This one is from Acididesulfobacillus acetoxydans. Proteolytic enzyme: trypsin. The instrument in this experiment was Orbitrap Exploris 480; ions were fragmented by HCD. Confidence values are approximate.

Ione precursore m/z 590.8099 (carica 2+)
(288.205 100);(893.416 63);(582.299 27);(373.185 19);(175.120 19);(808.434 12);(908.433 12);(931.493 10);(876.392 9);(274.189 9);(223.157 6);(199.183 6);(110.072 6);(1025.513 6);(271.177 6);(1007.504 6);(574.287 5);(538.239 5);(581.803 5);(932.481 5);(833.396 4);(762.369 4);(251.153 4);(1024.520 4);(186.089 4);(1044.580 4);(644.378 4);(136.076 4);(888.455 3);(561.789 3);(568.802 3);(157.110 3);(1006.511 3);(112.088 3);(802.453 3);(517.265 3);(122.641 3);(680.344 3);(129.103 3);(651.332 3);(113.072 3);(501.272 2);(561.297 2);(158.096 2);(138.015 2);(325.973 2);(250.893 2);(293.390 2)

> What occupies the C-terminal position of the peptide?
Residue: arginine (R).

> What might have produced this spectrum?
* RTDKYGGDLR | 0.99

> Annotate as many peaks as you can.
175.120 = y1, 288.205 = y2, 517.265 = y5, 680.344 = y6, 808.434 = y7, 1024.520 = y9, 373.185 = b3, 501.272 = b4, 893.416 = b8, 1006.511 = b9, 157.110 = y1-H2O, 158.096 = y1-NH3, 271.177 = y2-NH3, 1007.504 = y9-NH3, 876.392 = b8-NH3, 581.803 = precursor-H2O²⁺, 582.299 = precursor-NH3²⁺, 112.088 = immonium R-NH3, 136.076 = immonium Y

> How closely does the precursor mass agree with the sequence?
The mass error is +4.8 ppm, as the calculated m/z is 590.8071.